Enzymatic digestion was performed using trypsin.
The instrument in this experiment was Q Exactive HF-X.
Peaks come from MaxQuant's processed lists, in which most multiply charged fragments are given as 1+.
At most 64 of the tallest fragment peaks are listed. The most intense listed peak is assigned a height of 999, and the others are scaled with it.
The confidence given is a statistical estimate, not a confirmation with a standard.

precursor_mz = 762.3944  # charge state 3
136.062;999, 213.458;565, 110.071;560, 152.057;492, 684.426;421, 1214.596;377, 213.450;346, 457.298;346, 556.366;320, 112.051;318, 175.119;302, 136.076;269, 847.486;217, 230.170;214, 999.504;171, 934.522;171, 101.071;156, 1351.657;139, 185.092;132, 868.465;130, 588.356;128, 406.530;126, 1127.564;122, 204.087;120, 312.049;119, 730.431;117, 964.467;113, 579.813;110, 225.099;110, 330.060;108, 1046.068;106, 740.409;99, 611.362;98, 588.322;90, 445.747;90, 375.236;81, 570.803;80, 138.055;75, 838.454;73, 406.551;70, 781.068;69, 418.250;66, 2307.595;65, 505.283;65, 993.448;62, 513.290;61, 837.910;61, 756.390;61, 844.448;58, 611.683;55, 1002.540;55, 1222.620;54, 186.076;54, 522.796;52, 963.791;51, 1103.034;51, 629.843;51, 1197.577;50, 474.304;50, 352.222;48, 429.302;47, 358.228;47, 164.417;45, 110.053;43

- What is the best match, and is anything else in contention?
  (+229.16)-AGVVQYSHSQMQEHVSLR (prob. 0.99)

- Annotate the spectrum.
  110.07 is immonium H, 684.43 is b5+, 1214.60 is y10+, 457.30 is b3+, 556.37 is b4+, 175.12 is y1+, 136.08 is immonium Y, 847.49 is b6+, 230.17 is whole tag, 999.50 is y8+, 934.52 is b7+, 101.07 is immonium Q, 1351.66 is y11+, 868.47 is y7+, 1127.56 is y9+, 579.81 is b9++, 225.10 is int SH, 740.41 is y6+, 611.36 is y5+, 375.24 is y3+, 570.80 is b9-H2O++, 837.91 is b13++, 756.39 is precursor-H2O+++, 1197.58 is y10-NH3+, 474.30 is y4+, 429.30 is a3+, 358.23 is b2+

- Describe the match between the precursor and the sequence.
  The calculated m/z is 762.3935, so the error is +1.2 ppm.

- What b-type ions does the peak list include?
  b2, b3, b4, b5, b6, b7, b9 and b13.

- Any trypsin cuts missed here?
  Zero.